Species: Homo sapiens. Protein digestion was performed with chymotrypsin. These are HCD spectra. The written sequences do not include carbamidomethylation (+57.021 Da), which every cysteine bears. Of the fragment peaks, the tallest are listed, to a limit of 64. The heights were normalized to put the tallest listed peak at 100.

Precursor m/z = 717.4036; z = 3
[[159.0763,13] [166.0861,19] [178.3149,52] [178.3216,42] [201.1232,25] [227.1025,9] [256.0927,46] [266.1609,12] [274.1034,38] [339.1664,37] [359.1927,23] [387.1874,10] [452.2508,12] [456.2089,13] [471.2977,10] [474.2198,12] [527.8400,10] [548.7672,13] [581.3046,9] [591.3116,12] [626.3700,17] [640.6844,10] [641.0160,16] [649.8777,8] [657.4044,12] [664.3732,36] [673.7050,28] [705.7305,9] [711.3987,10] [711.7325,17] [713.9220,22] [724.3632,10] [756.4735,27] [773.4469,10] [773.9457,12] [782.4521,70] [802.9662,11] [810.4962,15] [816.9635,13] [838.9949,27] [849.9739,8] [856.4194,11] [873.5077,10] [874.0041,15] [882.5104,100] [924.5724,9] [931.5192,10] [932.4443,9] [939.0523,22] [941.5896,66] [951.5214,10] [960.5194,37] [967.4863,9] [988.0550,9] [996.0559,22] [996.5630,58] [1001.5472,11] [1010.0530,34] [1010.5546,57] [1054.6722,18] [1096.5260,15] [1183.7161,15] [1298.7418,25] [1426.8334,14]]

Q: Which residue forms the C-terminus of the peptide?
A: L/I = leucine or isoleucine.

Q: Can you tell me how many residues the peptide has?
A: Residue count: 20.

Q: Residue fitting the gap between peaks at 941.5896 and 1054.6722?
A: A residue mass of 113.0841, that of leucine or isoleucine (L/I), matches the observed gap of 113.0826.

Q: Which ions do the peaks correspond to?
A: 657.4044 = y6, 756.4735 = y7 +V, 941.5896 = y9 +GK, 471.2977 = y9^2+, 1054.6722 = y10 +I, 527.8400 = y10^2+, 1183.7161 = y11 +E, 1298.7418 = y12 +D, 649.8777 = y12^2+, 1426.8334 = y13 +K, 713.9220 = y13^2+, 782.4521 = y14^2+ +H, 838.9949 = y15^2+ +I, 882.5104 = y16^2+ +S, 939.0523 = y17^2+ +I, 626.3700 = y17^3+, 996.5630 = y18^2+ +N(deam), 159.0763 = b2 +GT, 274.1034 = b3 +N(deam), 387.1874 = b4 +I, 474.2198 = b5 +S, 724.3632 = b7 +IH, 967.4863 = b9 +KD, 1096.5260 = b10 +E, 548.7672 = b10^2+, 960.5194 = b18^2+, 1010.0530 = b19^2+ +V, 773.4469 = y14-H2O^2+, 773.9457 = y14-NH3^2+, 873.5077 = y16-H2O^2+, 874.0041 = y16-NH3^2+, 988.0550 = y18-NH3^2+, 256.0927 = b3-H2O, 456.2089 = b5-H2O, 951.5214 = b18-H2O^2+, 1001.5472 = b19-NH3^2+, 359.1927 = a4, 711.3987 = prec-H2O^3+, 711.7325 = prec-NH3^3+, 201.1232 = int IS, 266.1609 = int HK, 1010.5546 = b19^2+ M+1

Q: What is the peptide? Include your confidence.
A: GTN(deam)ISIHKDEIGKVRVNGVL
Match confidence: 99%
Close rivals: none close